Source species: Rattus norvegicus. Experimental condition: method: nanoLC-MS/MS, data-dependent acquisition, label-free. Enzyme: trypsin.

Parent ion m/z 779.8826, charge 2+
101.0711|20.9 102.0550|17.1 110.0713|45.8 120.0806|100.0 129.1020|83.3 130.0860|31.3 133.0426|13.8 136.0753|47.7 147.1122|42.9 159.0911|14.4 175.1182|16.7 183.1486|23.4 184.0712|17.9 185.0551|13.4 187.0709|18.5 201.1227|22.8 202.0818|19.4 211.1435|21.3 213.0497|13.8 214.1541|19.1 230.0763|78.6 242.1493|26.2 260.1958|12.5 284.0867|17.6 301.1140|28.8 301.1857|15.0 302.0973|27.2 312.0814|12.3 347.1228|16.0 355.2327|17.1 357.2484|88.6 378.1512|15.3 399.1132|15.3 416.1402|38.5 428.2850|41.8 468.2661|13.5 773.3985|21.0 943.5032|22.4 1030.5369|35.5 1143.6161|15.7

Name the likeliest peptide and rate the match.
NDADLSGITEDAPLK, probability 0.99

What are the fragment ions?
102.0550 imm(E); 129.1020 y1-H2O; 130.0860 y1-NH3; 147.1122 y1; 183.1486 internal PL-CO; 187.0709 internal DA; 201.1227 internal LS; 202.0818 a2; 211.1435 internal PL; 213.0497 b2-NH3; 230.0763 b2; 260.1958 y2; 284.0867 b3-NH3; 301.1140 b3; 302.0973 internal DAD; 357.2484 y3; 399.1132 b4-NH3; 416.1402 b4; 428.2850 y4; 773.3985 y7; 943.5032 y9; 1030.5369 y10; 1143.6161 y11

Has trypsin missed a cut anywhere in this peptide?
None.